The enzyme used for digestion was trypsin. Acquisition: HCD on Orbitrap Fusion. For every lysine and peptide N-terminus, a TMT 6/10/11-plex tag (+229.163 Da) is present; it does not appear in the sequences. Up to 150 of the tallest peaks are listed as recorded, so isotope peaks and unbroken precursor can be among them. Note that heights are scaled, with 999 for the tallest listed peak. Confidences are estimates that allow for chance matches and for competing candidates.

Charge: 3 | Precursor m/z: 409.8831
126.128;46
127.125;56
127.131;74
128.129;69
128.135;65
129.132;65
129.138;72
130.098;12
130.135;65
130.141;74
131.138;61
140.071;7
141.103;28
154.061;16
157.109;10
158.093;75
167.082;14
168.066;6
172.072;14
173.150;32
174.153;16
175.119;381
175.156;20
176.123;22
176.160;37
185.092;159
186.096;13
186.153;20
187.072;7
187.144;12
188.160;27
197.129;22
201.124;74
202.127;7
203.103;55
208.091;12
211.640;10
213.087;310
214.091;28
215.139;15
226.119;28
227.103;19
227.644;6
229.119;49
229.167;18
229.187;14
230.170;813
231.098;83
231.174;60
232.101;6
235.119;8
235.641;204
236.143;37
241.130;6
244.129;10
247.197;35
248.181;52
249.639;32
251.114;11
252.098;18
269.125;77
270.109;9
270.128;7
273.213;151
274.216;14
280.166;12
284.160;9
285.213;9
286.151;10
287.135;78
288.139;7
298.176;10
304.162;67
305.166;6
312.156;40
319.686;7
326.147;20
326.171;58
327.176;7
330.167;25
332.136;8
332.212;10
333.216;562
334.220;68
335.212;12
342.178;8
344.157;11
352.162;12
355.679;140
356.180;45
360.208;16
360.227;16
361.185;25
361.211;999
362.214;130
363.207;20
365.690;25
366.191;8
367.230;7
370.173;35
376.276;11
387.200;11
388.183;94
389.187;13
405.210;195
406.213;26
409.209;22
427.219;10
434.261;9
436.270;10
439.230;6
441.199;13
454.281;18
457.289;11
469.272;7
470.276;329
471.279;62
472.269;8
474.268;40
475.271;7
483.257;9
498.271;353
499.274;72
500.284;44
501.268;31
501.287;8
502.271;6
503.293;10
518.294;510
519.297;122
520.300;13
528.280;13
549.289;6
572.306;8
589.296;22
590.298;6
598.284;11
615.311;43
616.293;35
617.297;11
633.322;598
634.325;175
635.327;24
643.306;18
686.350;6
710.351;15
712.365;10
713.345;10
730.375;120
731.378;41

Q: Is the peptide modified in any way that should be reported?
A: No, nothing to report.

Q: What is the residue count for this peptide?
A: 8 amino acid residues.

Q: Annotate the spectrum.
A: y1 +R at 175.119, y2 +E at 304.162, y3 +T at 405.210, y4 +L at 518.294, y5 +D at 633.322, y6 +P at 730.375, y6++ at 365.690, y6+++ at 244.129, b1 +M at 361.211, b2 +H at 498.271, b2++ at 249.639, b4 +PD at 710.351, b4++ at 355.679, y1-H2O at 157.109, y1-NH3 at 158.093, y2-H2O at 286.151, y2-NH3 at 287.135, y3-H2O at 387.200, y3-NH3 at 388.183, y4-H2O at 500.284, y4-NH3 at 501.268, y5-H2O at 615.311, y5-NH3 at 616.293, y6-H2O at 712.365, y6-NH3 at 713.345, a1 at 333.216, a2 at 470.276, internal-PD-CO at 185.092, internal-LT-CO at 187.144, internal-LT-H2O at 197.129, internal-DL-CO at 201.124, internal-TE-CO at 203.103, internal-PD at 213.087, internal-LT at 215.139, internal-DL at 229.119, internal-TE at 231.098, internal-HP at 235.119, internal-DLT-H2O at 312.156, internal-PDL at 326.171, internal-DLT at 330.167, internal-PDLT at 427.219, cleaved tag at 230.170, reporter at 126.128, reporter at 127.125, reporter at 127.131, reporter at 128.129, reporter at 128.135, reporter at 129.132, reporter at 129.138, reporter at 130.135, reporter at 130.141, reporter at 131.138, y1 isotope at 176.123, internal-PD-CO isotope at 186.096, internal-DL-CO isotope at 202.127, internal-PD isotope at 214.091, cleaved tag isotope at 231.174, internal-TE isotope at 232.101, y2-NH3 isotope at 288.139, y2 isotope at 305.166, internal-PDL isotope at 327.176, a1 isotope at 334.220, b4++ isotope at 356.180, b1 isotope at 362.214, y6++ isotope at 366.191, y3-NH3 isotope at 389.187, y3 isotope at 406.213, a2 isotope at 471.279, b2 isotope at 499.274, y4-H2O isotope at 501.287, y4-NH3 isotope at 502.271, y4 isotope at 519.297, y4 2nd isotope at 520.300, y5-NH3 isotope at 617.297, y5 isotope at 634.325, y5 2nd isotope at 635.327, y6 isotope at 731.378

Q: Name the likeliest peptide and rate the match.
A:
1. MHPDLTER | 99%